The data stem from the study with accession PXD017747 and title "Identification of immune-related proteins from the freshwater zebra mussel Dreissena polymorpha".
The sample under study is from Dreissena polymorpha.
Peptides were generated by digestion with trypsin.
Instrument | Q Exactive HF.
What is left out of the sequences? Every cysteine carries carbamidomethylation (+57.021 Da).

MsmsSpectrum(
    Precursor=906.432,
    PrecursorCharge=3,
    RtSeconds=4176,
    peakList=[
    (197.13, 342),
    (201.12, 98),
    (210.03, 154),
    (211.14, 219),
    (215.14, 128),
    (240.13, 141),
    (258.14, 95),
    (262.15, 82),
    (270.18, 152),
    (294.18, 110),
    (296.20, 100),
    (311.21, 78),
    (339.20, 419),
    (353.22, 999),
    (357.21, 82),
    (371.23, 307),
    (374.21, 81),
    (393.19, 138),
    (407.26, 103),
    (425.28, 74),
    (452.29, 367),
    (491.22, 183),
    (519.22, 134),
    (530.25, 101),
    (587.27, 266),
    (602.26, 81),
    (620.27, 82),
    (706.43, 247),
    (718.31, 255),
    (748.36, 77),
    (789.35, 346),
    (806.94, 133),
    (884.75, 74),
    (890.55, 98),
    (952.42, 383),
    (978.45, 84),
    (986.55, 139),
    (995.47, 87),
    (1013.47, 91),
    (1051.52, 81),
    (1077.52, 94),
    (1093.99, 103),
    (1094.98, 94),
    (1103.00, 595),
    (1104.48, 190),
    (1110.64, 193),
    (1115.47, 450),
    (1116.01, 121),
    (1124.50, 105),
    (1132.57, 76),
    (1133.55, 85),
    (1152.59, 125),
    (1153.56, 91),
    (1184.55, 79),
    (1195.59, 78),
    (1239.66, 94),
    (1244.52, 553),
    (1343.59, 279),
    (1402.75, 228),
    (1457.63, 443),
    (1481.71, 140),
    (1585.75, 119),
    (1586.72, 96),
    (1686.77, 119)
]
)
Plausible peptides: no peptide assigned
Precursor neutral mass: 2716.274 Da